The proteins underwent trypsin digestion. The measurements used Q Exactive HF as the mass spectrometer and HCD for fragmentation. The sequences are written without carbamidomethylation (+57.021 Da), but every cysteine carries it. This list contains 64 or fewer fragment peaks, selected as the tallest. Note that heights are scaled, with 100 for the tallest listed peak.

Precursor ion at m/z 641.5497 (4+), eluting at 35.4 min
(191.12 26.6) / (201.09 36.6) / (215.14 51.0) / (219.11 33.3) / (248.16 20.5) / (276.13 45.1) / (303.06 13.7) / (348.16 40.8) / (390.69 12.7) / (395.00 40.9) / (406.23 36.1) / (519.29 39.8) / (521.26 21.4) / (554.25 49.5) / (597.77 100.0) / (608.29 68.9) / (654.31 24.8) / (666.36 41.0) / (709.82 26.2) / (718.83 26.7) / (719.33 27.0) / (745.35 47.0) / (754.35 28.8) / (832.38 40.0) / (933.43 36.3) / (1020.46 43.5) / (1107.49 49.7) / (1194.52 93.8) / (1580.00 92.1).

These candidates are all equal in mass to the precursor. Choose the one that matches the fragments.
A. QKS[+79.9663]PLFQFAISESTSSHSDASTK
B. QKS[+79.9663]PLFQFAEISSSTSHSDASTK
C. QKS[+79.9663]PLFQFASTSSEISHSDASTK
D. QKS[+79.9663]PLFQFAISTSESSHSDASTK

B = QKS[+79.9663]PLFQFAEISSSTSHSDASTK. b and y ions matched in the spectrum: 11 for A, 15 for B, 8 for C and 8 for D.

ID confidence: almost certain, 99%
Annotation: FA-CO internal 191.12 | AE internal 201.09 | FA internal 219.11 | y2 248.16 | FQ internal 276.13 | FAE internal 348.16 | y4 406.23 | y5 521.26 | y11++ 554.25 | y12++ 597.77 | y6 608.29 | y13++ 654.31 | y14-H2O++ 709.82 | y14++ 718.83 | y14++ M+1 719.33 | y7 745.35 | y15++ 754.35 | y8 832.38 | y9 933.43 | y10 1020.46 | y11 1107.49 | y12 1194.52